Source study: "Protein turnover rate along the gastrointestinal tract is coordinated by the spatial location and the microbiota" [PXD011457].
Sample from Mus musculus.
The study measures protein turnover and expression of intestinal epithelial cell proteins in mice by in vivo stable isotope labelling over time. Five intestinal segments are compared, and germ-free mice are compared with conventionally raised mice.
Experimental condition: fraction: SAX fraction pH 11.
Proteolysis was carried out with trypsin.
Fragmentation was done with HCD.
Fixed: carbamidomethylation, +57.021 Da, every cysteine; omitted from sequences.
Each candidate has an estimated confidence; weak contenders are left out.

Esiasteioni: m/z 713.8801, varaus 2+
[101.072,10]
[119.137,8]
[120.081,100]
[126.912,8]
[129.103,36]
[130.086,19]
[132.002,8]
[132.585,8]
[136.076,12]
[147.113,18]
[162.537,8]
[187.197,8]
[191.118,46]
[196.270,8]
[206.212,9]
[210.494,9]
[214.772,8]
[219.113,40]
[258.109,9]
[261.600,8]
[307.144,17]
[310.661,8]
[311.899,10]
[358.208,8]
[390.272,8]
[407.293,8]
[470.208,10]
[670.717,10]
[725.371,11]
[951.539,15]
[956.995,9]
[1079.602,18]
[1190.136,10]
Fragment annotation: 147.113 -> y(1), 307.144 -> y(2), 470.208 -> y(3), 725.371 -> y(5), 951.539 -> y(7), 1079.602 -> y(8), 219.113 -> b(2), 129.103 -> y(1)-H2O, 130.086 -> y(1)-NH3, 191.118 -> a(2), 258.109 -> int. EQ, 101.072 -> Q immonium, 120.081 -> F immonium, 136.076 -> Y immonium
Leading candidate: FAEQLIRVYCK - 0.99
Mods: only the fixed ones
Formula: C65H103N17O17S
Intensity explained: 69%
Bond coverage: 7 of 10
Source protein: Deoxynucleoside triphosphate triphosphohydrolase SAMHD1 (Samhd1, Q60710)
Species: Mus musculus
Observed mass: 1425.746 Da
Stretches of unproven order: F1-A2, R7-V8